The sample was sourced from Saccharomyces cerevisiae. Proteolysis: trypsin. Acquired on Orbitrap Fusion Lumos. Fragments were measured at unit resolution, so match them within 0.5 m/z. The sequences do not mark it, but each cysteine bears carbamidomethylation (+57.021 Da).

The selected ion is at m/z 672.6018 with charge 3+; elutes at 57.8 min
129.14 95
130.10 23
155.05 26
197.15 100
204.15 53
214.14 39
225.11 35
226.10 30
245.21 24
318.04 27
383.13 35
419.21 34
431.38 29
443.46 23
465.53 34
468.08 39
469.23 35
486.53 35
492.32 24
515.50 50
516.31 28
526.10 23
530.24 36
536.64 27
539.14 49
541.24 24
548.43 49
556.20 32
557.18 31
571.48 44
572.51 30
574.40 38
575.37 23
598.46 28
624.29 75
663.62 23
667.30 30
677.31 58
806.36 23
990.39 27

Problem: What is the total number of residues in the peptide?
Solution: 17 amino acid residues.

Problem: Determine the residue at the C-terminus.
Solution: The residue is lysine (K).

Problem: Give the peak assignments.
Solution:
y2 +GK 204.15
y3 +N 318.04
y4 +T 419.21
y6 +EE 677.31
y7 +E 806.36
y1-H2O 129.14
y9-H3PO4 990.39
b6-H2O 667.30
a2 214.14
b9^2 or y5 548.43

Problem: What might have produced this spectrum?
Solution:
  QIEDAQNES(ph)DEEETNGK | confident

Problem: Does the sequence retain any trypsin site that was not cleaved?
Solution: Count: 0.

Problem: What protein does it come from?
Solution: Actin cytoskeleton-regulatory complex protein PAN1 (PAN1, P32521), residues 1172 to 1188.

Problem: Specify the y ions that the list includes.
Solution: y2, y3, y4, y6 and y7.